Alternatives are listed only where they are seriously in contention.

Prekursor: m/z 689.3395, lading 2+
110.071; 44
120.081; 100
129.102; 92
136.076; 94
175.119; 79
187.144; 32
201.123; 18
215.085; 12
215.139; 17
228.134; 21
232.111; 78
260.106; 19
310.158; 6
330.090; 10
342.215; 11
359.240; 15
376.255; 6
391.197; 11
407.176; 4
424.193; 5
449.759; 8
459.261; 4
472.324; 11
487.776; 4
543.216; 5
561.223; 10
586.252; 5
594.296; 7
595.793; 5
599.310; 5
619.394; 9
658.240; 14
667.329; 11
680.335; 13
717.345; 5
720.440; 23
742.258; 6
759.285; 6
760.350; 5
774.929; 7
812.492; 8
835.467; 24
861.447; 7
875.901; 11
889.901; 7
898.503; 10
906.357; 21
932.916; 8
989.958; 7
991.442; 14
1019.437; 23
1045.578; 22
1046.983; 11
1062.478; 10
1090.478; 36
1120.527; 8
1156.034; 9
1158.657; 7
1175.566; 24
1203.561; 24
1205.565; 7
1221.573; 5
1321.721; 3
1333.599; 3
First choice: C[+39.9949]WGRDTFIALR
ID confidence: 0.75
Other contenders: other - 0.25
Measured neutral mass: 1376.664 Da
Fragment matches:
- y1, 175.119
- y3, 359.240
- y4, 472.324
- y5, 619.394
- y6, 720.440
- y7, 835.467
- b2, 330.090
- b4, 543.216
- b5, 658.240
- b6, 759.285
- b7, 906.357
- b8, 1019.437
- b9, 1090.478
- b10, 1203.561
- y3-NH3, 342.215
- y8-NH3²⁺, 487.776
- b6-NH3, 742.258
- a8, 991.442
- a9, 1062.478
- a10, 1175.566
- parent-H2O²⁺, 680.335
- immonium F, 120.081

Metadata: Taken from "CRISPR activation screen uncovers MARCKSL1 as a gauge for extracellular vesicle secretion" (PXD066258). organism=Homo sapiens. The digesting enzyme was trypsin. The technique used to fragment the peptides was HCD.